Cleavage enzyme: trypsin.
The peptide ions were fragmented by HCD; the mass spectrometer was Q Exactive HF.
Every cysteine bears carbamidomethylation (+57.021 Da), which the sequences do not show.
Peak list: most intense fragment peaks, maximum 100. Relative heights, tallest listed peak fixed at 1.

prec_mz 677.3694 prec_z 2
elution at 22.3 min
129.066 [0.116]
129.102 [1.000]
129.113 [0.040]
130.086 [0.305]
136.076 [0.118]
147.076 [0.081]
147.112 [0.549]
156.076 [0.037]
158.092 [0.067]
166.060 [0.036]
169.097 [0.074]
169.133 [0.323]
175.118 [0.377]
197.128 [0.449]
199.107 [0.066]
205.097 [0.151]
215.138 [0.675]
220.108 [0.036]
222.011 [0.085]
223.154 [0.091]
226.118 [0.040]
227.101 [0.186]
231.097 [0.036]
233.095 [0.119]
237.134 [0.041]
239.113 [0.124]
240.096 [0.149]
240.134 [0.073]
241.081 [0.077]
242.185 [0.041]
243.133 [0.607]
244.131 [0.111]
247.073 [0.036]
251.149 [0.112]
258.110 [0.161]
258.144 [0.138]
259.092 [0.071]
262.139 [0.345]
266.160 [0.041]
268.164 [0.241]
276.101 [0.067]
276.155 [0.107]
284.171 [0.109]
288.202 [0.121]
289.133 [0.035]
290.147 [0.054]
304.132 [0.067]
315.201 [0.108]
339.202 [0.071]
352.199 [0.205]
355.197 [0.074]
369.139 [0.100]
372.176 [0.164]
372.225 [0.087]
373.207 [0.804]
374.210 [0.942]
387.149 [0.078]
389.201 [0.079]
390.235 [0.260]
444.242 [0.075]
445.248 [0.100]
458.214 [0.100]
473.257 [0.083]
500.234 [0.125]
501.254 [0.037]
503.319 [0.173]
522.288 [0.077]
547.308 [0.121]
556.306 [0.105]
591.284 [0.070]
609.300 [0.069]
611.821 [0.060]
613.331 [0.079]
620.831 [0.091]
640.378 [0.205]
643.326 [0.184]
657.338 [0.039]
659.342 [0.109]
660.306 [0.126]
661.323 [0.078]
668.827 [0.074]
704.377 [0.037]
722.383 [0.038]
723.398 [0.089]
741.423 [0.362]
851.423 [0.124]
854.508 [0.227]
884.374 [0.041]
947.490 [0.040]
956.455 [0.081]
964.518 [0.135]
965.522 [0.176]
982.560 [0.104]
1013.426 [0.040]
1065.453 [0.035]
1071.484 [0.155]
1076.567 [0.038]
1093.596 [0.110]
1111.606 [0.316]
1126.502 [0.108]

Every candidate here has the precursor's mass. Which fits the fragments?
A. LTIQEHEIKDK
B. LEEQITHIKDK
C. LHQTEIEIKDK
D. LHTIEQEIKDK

Candidate B: LEEQITHIKDK.

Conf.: 0.99
Assignments:
y1-H2O	129.10
y1-NH3	130.09
y1	147.11
a2	215.14
int HI-CO	223.15
int EE-CO	231.10
int TH	239.11
int EQ-H2O	240.10
int EE-H2O	241.08
int IK	242.19
b2	243.13
y2-H2O	244.13
int HI	251.15
int EQ	258.11
int EE	259.09
y2	262.14
int ITH	352.20
int EEQ-H2O	369.14
b3	372.18
y3-H2O	372.23
y3-NH3	373.21
int EEQ	387.15
y3	390.24
b4	500.23
y4	503.32
y9-H2O 2+	547.31
y9 2+	556.31
y10-H2O 2+	611.82
y10 2+	620.83
y5	640.38
y6	741.42
b7	851.42
y7	854.51
b8-NH3	947.49
b8	964.52
y8	982.56
y9-H2O	1093.60
y9	1111.61